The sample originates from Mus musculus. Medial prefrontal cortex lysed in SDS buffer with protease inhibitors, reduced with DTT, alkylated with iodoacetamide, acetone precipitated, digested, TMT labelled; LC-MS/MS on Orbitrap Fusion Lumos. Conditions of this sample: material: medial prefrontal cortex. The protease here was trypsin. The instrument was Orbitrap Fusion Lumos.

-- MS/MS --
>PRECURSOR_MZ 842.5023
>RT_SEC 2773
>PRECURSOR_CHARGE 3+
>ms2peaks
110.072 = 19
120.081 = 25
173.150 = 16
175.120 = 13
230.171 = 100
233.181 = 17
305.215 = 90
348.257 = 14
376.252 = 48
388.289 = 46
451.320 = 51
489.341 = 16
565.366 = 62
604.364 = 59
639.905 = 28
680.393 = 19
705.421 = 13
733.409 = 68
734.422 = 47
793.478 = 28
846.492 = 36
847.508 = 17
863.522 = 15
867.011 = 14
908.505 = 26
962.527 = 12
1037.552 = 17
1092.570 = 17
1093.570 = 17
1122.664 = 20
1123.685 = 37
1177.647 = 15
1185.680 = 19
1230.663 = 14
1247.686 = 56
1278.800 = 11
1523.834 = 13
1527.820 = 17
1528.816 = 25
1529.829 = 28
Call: (+304.21)-ALDEIK(+304.21)PLEDLDNK(+304.21) - fairly high
Monoisotopic mass: 2524.4570 Da | Mass error: +11.1 ppm | Matched intensity: 55% | Backbone bonds with an ion: 12 of 13 | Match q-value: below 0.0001 | Protein match: Sodium channel protein (Scn2a, A0A0R5RP28) | Residues: 1036-1049 | Organism: Mus musculus | Stretches of unproven order: P7-L8
Assignments: 305.215 -> whole tag, 348.257 -> a1, 376.252 -> b1, 451.320 -> y1, 489.341 -> b2, 565.366 -> y2, 604.364 -> b3, 639.905 -> b6++, 680.393 -> y3, 733.409 -> b4, 793.478 -> y4, 846.492 -> b5, 867.011 -> b10++, 908.505 -> y5, 1037.552 -> y6, 1230.663 -> y8-NH3, 1247.686 -> y8, 1278.800 -> b6